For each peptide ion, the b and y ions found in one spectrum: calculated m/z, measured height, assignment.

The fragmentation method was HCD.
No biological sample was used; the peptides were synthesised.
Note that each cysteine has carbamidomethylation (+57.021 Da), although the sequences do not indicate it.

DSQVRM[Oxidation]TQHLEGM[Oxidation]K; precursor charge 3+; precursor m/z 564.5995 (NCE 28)
147.113	43	y1
351.170	37	y3
365.681	61	y6(2+)
480.212	47	y4
550.251	91	b9(2+)
586.294	23	b5
593.296	71	y5
606.793	76	b10(2+)
671.314	38	b11(2+)
681.337	43	y11(2+)
699.825	75	b12(2+)
730.355	72	y6
773.343	100	b13(2+)
962.436	28	b8

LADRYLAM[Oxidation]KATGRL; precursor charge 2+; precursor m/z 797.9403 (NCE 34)
185.128	6	b2
446.272	6	y4
456.257	25	b4
517.309	7	y5
648.366	30	y11(2+)
732.393	25	b13(2+)
732.404	25	b6
741.398	100	y13(2+)
803.441	8	b7
1139.624	7	y10

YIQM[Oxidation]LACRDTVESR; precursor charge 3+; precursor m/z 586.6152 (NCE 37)
175.119	32	y1
262.151	100	y2
277.155	14	b2
391.194	12	y3
405.213	8	b3
431.723	7	y7(2+)
490.262	9	y4
511.738	19	y8(2+)
547.256	45	y9(2+)
552.249	3	b4
591.310	33	y5
603.798	55	y10(2+)
677.316	23	y11(2+)
706.337	16	y6
741.345	33	y12(2+)
797.887	7	y13(2+)

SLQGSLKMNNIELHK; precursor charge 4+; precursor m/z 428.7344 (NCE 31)
147.113	45	y1
201.123	52	b2
284.172	47	y2
320.195	5	y5(2+)
329.182	5	b3
377.216	3	y6(2+)
386.203	3	b4
397.256	35	y3
413.901	3	y10(3+)
423.231	4	b8(2+)
442.911	3	y11(3+)
461.919	3	y12(3+)
473.235	3	b5
480.253	4	b9(2+)
499.758	7	y8(2+)
526.298	100	y4
542.299	2	y14(3+)
563.805	18	y9(2+)
586.320	7	b6
593.816	4	b11(2+)
639.382	22	y5
663.864	7	y11(2+)
692.374	23	y12(2+)
753.425	10	y6
867.468	9	y7
959.498	4	b9
998.509	11	y8
1126.604	2	y9

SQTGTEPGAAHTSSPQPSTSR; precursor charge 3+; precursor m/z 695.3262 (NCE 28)
216.098	64	b2
317.146	15	b3
374.167	1	b4
386.701	5	y7(2+)
475.215	2	b5
547.283	13	y5
592.786	4	y11(2+)
604.257	3	b6
628.305	2	y12(2+)
663.823	1	y13(2+)
692.334	2	y14(2+)
740.861	72	y15(2+)
772.395	12	y7
805.382	11	y16(2+)
855.906	9	y17(2+)
859.427	8	y8
884.416	51	y18(2+)
934.940	100	y19(2+)
946.459	7	y9
1047.506	6	y10
1184.565	3	y11
1255.603	1	y12

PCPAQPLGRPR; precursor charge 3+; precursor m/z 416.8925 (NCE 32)
175.119	4	y1
258.091	18	b2
272.172	4	y2
348.219	7	y6(2+)
412.248	5	y7(2+)
447.767	8	y8(2+)
485.294	2	y4
496.293	100	y9(2+)
576.309	21	y10(2+)
598.378	1	y5
695.431	13	y6
823.490	1	y7
894.527	1	y8

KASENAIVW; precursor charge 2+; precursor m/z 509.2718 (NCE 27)
205.097	96	y1
301.151	4	b6(2+)
304.166	45	y2
357.693	5	b7(2+)
416.214	2	b4
530.257	4	b5
601.294	41	b6
714.378	81	b7
813.446	100	b8

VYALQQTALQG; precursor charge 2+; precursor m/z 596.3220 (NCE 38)
204.098	60	y2
263.139	100	b2
317.182	5	y3
334.176	97	b3
447.260	17	b4
575.319	16	b5
703.377	4	b6
804.425	5	b7

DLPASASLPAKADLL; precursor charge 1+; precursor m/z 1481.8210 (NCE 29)
326.171	2	b3
397.208	2	b4
484.240	2	b5
555.277	4	b6
559.345	10	y5
642.309	9	b7
727.435	100	y7
755.393	9	b8
840.519	10	y8
923.483	2	b10
927.551	10	y9
998.588	7	y10
1051.578	2	b11
1085.620	9	y11
1122.615	19	b12
1237.642	21	b13
1253.710	23	y13
1350.726	17	b14
1366.794	15	y14

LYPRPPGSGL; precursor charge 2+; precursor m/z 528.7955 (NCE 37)
132.102	6	y1
189.123	6	y2
276.155	1	y3
277.155	3	b2
333.177	1	y4
390.722	4	y8(2+)
391.221	1	b7(2+)
430.230	5	y5
527.282	34	y6
530.309	1	b4
683.383	5	y7
780.436	100	y8
781.436	32	b7
868.468	1	b8
925.489	1	b9
943.500	3	y9

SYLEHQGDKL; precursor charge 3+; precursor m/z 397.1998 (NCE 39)
132.102	92	y1
251.103	42	b2
260.197	100	y2
349.185	28	y6(2+)
375.224	14	y3
413.706	12	y7(2+)
432.245	44	y4
560.304	28	y5
697.363	52	y6
826.405	15	y7